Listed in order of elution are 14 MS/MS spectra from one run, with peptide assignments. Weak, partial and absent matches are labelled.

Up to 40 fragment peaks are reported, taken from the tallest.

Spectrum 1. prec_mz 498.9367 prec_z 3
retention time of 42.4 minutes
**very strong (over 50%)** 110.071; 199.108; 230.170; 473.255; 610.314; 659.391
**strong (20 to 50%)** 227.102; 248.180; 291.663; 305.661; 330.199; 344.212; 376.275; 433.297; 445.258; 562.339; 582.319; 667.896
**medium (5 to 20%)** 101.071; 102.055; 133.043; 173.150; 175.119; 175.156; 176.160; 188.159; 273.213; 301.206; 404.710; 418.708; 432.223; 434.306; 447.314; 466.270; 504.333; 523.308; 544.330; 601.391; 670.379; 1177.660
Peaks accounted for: 376.275 y1 +K[TMT6plex], 433.297 y2 +G, 562.339 y3 +E, 659.391 y4 +P, 330.199 y4^2+, 344.212 b1 +[TMT6plex]-N, 473.255 b2 +E, 610.314 b3 +H, 305.661 b3^2+, 418.708 b5^2+ +PE, 544.330 y3-18, 445.258 a2, 582.319 a3, 199.108 int(PE-28), 227.102 int(PE), 102.055 immonium E, 110.071 immonium H, 230.170 whole tag
Assignment: [TMT6plex]-NEHPEPEGK[TMT6plex], 0.99
Theoretical neutral mass: 1493.7880 Da
Error: +0.2 ppm
Cleavages seen: 7 of 8
Measured neutral mass: 1493.788 Da
Termini: one end was not made by the enzyme

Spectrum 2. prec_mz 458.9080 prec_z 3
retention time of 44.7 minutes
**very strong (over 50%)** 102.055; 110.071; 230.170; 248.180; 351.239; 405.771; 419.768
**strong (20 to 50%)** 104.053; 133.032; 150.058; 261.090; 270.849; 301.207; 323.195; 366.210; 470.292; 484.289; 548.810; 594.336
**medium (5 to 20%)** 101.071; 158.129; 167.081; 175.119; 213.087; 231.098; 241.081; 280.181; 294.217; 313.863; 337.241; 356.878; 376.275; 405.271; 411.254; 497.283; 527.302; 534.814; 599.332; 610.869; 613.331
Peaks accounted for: 150.058 y1 +M, 294.217 b1^2+ +[TMT6plex]-K[TMT6plex], 351.239 b2^2+ +N, 419.768 b3^2+ +H, 484.289 b4^2+ +E, 548.810 b5^2+ +E, 613.331 b6^2+ +E, 261.090 y2-18, 411.254 b3-17^2+, 102.055 immonium E, 104.053 immonium M, 110.071 immonium H, 230.170 whole tag
Assignment: [TMT6plex]-K[TMT6plex]NHEEEM, 0.99
Theoretical neutral mass: 1373.7015 Da
Error: +0.5 ppm
Cleavages seen: 6 of 6
Measured neutral mass: 1373.702 Da
Termini: one end was not made by the enzyme

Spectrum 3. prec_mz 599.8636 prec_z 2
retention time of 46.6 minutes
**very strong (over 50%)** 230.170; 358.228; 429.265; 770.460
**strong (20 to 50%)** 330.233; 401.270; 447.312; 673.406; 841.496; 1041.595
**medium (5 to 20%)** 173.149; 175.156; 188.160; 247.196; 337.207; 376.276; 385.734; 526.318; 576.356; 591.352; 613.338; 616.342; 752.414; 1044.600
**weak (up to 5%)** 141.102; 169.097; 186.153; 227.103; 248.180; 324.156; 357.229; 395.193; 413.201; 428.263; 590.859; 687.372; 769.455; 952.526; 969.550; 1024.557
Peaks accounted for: 376.276 y1 +K[TMT6plex], 447.312 y2 +A, 576.356 y3 +E, 673.406 y4 +P, 337.207 y4^2+, 770.460 y5 +P, 385.734 y5^2+, 841.496 y6 +A, 358.228 b1 +[TMT6plex]-Q, 429.265 b2 +A, 526.318 b3 +P, 752.414 b5 +PE, 330.233 a1, 401.270 a2, 590.859 precursor-18^2+, 591.352 precursor-17^2+, 141.102 int(AP-28), 169.097 int(AP), 227.103 int(PE), 324.156 int(PPE), 395.193 int(APPE), 230.170 whole tag
Assignment: [TMT6plex]-QAPPEAK[TMT6plex], 0.99
Theoretical neutral mass: 1197.7123 Da
Error: +0.3 ppm
Cleavages seen: 6 of 6
Measured neutral mass: 1197.713 Da
Termini: one end was not made by the enzyme

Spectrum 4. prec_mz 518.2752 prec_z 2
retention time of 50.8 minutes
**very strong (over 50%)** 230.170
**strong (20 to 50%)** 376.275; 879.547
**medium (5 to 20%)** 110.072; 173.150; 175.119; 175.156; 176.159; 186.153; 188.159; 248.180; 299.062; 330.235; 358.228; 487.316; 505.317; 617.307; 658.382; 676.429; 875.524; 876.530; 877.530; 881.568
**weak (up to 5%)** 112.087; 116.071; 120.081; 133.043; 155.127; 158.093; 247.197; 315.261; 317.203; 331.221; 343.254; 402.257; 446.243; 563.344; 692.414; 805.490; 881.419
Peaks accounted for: 175.119 y1 +R, 317.203 b1 +[TMT6plex]-S, 446.243 b2 +E, 617.307 b4 +NG, 158.093 y1-17, 112.087 immonium R-17, 120.081 immonium F, 230.170 whole tag
Assignment: [TMT6plex]-SENGPFR, 0.45; else other, 0.55
Measured neutral mass: 1034.536 Da

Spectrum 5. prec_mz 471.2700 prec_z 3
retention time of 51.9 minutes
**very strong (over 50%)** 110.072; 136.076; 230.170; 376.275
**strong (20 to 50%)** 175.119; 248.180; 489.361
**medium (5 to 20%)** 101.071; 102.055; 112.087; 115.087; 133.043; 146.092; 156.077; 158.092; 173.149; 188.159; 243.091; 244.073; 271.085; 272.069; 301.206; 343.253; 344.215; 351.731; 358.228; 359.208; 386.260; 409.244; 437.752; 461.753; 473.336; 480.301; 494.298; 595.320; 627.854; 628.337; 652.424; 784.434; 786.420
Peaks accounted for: 175.119 y1 +R, 595.320 y5, 351.731 b2^2+ +[TMT6plex]-K[TMT6plex]D, 409.244 b3^2+ +D, 437.752 b4^2+ +G, 494.298 b5^2+ +I, 158.092 y1-17, 112.087 immonium R-17, 136.076 immonium Y, 230.170 whole tag
Assignment: [TMT6plex]-K[TMT6plex]DDGIYSR, 0.75; else other, 0.25
Measured neutral mass: 1410.788 Da

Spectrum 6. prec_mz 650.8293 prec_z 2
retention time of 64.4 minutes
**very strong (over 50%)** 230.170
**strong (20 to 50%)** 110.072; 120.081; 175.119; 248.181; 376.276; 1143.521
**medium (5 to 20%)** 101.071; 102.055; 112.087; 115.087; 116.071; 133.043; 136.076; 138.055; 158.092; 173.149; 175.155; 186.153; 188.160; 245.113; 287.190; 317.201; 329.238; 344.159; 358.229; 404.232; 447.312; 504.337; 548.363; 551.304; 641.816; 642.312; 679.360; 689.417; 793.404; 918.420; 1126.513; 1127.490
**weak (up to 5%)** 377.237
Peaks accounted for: 175.119 y1 +R, 317.201 b1 +[TMT6plex]-S, 404.232 b2 +S, 551.304 b3 +F, 679.360 b4 +Q, 793.404 b5 +N, 158.092 y1-17, 344.159 y3-17, 641.816 precursor-18^2+, 642.312 precursor-17^2+, 101.071 immonium Q, 102.055 immonium E, 112.087 immonium R-17, 120.081 immonium F, 230.170 whole tag
Assignment: [TMT6plex]-SSFQNFGER, 0.99
Theoretical neutral mass: 1299.6411 Da
Error: +2.3 ppm
Cleavages seen: 6 of 8
Measured neutral mass: 1299.644 Da
Termini: one end was not made by the enzyme

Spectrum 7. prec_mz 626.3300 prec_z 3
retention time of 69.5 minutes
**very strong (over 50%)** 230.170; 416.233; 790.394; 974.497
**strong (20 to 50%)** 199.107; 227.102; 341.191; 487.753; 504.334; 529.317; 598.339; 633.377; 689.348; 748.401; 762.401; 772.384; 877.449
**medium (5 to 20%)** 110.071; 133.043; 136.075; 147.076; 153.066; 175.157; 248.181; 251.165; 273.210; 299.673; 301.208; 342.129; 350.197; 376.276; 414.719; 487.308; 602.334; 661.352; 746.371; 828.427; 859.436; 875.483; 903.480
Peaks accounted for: -
Assignment: unknown
Measured neutral mass: 1875.968 Da

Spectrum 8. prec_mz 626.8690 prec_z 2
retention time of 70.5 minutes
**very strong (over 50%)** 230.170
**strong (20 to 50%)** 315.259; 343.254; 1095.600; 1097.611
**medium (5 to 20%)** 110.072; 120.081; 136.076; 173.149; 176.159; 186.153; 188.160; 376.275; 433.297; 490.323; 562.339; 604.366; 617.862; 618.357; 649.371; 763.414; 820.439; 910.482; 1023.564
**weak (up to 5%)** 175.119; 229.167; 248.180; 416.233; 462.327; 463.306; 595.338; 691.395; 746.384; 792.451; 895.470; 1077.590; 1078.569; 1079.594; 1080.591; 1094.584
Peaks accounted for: 376.275 y1 +K[TMT6plex], 763.414 y5, 910.482 y6 +F, 343.254 b1 +[TMT6plex]-L, 490.323 b2 +F, 746.384 y5-17, 315.259 a1, 462.327 a2, 617.862 precursor-18^2+, 618.357 precursor-17^2+, 120.081 immonium F, 230.170 whole tag
Assignment: [TMT6plex]-LFGNN[Deamidated]TK[TMT6plex], 0.55; else [TMT6plex]-LFGN[Deamidated]NTK[TMT6plex], 0.30; else other, 0.15
Same sequence; the site is what is uncertain.
Measured neutral mass: 1251.723 Da

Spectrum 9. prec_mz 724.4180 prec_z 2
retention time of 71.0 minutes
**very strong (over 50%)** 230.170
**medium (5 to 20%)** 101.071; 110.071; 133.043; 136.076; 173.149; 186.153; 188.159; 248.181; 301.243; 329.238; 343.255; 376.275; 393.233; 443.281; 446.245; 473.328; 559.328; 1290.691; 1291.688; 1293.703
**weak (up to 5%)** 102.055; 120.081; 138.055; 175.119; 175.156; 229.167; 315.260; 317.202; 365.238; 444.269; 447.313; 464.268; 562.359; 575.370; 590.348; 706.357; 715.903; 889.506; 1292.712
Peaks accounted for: 376.275 y1 +K[TMT6plex], 447.313 y2 +A, 575.370 y3 +Q, 889.506 y5 +WQ, 317.202 b1 +[TMT6plex]-S, 446.245 b2 +E, 559.328 b3 +I, 715.903 precursor-17^2+, 101.071 immonium Q, 102.055 immonium E, 230.170 whole tag
Assignment: [TMT6plex]-SEIWQQAK[TMT6plex], 0.90
Theoretical neutral mass: 1446.8237 Da
Error: -1.5 ppm
Cleavages seen: 6 of 7
Measured neutral mass: 1446.821 Da
Termini: one end was not made by the enzyme

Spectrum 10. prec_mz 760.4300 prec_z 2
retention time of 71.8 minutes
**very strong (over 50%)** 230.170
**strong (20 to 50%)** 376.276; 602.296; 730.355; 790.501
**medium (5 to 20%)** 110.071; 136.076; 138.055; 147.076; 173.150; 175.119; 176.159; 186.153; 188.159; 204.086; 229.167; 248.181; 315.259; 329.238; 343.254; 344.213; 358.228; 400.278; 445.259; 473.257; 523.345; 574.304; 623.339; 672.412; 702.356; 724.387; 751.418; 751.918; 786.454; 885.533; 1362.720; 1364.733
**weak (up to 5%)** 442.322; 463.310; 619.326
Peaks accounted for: 376.276 y1 +K[TMT6plex], 523.345 y2 +F, 790.501 y5 +PGL, 344.213 b1 +[TMT6plex]-N, 473.257 b2 +Q[Deamidated], 602.296 b3 +E, 730.355 b4 +Q, 445.259 a2, 574.304 a3, 751.418 precursor-18^2+, 751.918 precursor-17^2+, 230.170 whole tag
Assignment: [TMT6plex]-NQ[Deamidated]EQPGLFK[TMT6plex], 0.95
Theoretical neutral mass: 1518.8448 Da
Error: +0.4 ppm
Cleavages seen: 6 of 8
Measured neutral mass: 1518.845 Da

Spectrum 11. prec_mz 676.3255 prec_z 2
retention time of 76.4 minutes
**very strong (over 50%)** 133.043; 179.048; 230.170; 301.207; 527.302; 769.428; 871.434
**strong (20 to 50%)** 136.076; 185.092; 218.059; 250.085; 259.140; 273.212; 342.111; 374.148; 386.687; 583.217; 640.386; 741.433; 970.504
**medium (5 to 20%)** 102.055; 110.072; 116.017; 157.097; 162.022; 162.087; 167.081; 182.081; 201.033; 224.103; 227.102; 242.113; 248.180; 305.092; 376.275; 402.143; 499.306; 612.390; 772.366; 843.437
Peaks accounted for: 182.081 y1 +Y, 342.111 y2 +C[Carbamidomethyl], 583.217 y5 +PSG, 301.207 b1 +[TMT6plex]-A, 527.302 b3 +PE, 640.386 b4 +L, 769.428 b5 +E, 273.212 a1, 499.306 a3, 612.390 a4, 741.433 a5, 224.103 int(PSG-18), 242.113 int(PSG), 305.092 int(SGC[Carbamidomethyl]), 402.143 int(PSGC[Carbamidomethyl]), 102.055 immonium E, 133.043 immonium C(cam), 136.076 immonium Y, 230.170 whole tag
Assignment: [TMT6plex]-APELEPSGC[Carbamidomethyl]Y, 0.99
Theoretical neutral mass: 1350.6329 Da
Error: +2.7 ppm
Cleavages seen: 6 of 9
Measured neutral mass: 1350.636 Da
Termini: one end was not made by the enzyme

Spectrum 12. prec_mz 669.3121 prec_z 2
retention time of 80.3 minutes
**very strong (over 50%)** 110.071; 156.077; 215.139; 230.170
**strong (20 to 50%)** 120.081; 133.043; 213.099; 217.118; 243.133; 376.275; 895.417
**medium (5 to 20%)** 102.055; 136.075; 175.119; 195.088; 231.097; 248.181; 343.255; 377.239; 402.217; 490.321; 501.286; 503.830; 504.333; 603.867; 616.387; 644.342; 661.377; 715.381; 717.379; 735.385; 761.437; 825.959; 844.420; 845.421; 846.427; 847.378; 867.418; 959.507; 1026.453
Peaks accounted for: 156.077 y1 +H, 213.099 y2 +G, 402.217 b2 +[TMT6plex]-GD, 501.286 b3 +V, 735.385 b5 +FS, 895.417 b6 +C[Carbamidomethyl], 1026.453 b7 +M, 195.088 y2-18, 717.379 b5-18, 867.418 a6, 110.071 immonium H, 120.081 immonium F, 133.043 immonium C(cam), 230.170 whole tag
Assignment: [TMT6plex]-GDVFSC[Carbamidomethyl]MVGH, 0.99
Theoretical neutral mass: 1336.6107 Da
Error: -0.8 ppm
Cleavages seen: 7 of 9
Measured neutral mass: 1336.610 Da
Termini: one end was not made by the enzyme

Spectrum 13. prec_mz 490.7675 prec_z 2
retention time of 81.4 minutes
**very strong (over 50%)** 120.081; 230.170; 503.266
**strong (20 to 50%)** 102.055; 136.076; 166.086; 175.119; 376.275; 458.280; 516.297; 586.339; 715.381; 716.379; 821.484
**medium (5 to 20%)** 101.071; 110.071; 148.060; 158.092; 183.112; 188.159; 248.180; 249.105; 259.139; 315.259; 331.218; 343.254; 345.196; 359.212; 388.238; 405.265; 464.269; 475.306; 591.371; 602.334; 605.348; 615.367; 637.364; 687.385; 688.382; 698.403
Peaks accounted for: 166.086 y1 +F, 388.238 b2 +[TMT6plex]-GT, 503.266 b3 +D, 602.334 b4 +V, 716.379 b5 +N, 688.382 a5, 120.081 immonium F, 230.170 whole tag
Assignment: [TMT6plex]-GTDVNVF, 0.95
Theoretical neutral mass: 979.5178 Da
Error: +2.7 ppm
Cleavages seen: 5 of 6
Measured neutral mass: 979.520 Da
Termini: one end was not made by the enzyme

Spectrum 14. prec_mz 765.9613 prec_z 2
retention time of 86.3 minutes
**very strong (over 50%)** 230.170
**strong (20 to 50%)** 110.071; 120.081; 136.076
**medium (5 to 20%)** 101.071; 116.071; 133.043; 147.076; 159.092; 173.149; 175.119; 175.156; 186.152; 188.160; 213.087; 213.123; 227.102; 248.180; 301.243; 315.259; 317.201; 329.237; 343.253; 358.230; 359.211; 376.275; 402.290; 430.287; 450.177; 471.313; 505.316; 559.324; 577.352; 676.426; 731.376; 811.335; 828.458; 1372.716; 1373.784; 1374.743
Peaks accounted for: 376.275 y1 +K[TMT6plex], 505.316 y2 +E, 358.230 b1 +[TMT6plex]-Q, 471.313 b2 +L, 828.458 b5 +LED, 101.071 immonium Q, 230.170 whole tag
Assignment: [TMT6plex]-QLLEDVVEK[TMT6plex], 0.80; else other, 0.20
Measured neutral mass: 1529.908 Da

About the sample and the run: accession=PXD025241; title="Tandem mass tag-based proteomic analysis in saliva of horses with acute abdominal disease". The sample was sourced from Equus caballus. Saliva collected by Salivette; acetone precipitation, DTT reduction, iodoacetamide alkylation, trypsin digestion, TMT 6-plex labelling with pooled internal standard; nano-LC (UltiMate 3000 RSLCnano) with Q Exactive Plus MS/MS. The sample: material: saliva; mixed conditions: acute abdominal disease and healthy horses with pooled internal standard. Digestion enzyme: trypsin. MS/MS acquired on Q Exactive Plus.